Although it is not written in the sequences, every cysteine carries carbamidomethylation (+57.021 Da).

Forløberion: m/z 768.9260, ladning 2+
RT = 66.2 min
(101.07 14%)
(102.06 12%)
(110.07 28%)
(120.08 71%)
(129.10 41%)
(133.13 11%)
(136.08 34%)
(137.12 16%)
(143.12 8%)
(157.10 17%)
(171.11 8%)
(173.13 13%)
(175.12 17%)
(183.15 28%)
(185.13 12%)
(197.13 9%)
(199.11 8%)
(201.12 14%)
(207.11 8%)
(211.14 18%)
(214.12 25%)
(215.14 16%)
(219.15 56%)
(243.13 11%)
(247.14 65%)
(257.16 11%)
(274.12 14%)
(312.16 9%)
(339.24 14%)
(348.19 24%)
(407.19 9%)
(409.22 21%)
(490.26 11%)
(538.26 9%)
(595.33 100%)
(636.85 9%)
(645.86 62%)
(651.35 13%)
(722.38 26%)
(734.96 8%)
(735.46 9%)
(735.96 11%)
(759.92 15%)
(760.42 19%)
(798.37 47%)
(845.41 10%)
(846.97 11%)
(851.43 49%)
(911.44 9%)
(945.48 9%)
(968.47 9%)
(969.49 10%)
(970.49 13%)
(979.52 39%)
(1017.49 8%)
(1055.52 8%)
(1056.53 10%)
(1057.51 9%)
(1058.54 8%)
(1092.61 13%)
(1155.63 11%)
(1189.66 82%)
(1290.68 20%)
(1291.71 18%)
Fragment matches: 175.12 -> y1, 409.22 -> y3, 538.26 -> y4, 651.35 -> y5, 722.38 -> y6, 851.43 -> y7, 979.52 -> y8, 490.26 -> y8^2, 1092.61 -> y9, 1189.66 -> y10, 595.33 -> y10^2, 645.86 -> y11^2, 247.14 -> b2, 348.19 -> b3, 636.85 -> y11-18^2, 219.15 -> a2, 759.92 -> p-18^2, 171.11 -> TP-28 internal, 173.13 -> VT-28 internal, 183.15 -> PL-28 internal, 185.13 -> AL internal, 199.11 -> TP internal, 201.12 -> VT internal, 211.14 -> PL internal, 215.14 -> LE-28 internal, 243.13 -> LE internal, 339.24 -> PLK internal, 102.06 -> imm(E), 120.08 -> imm(F), 136.08 -> imm(Y), 760.42 -> p-18^2 isotope
Assignment: FVTPLKEALEAYR (99%)
Modifications: none
Precursor mass error: +1.7 ppm
Matched intensity: 66%
Bond coverage: 10 of 12
Source protein: DNA polymerase epsilon subunit 3 (POLE3, Q9NRF9)
Location: 81-93
Taxon: Homo sapiens
Precursor neutral mass: 1535.837 Da
Stretches of unproven order: F1-V2, A11-Y12

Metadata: Origin (species): Homo sapiens. The proteins had been digested by trypsin. The peptide ions were fragmented by HCD.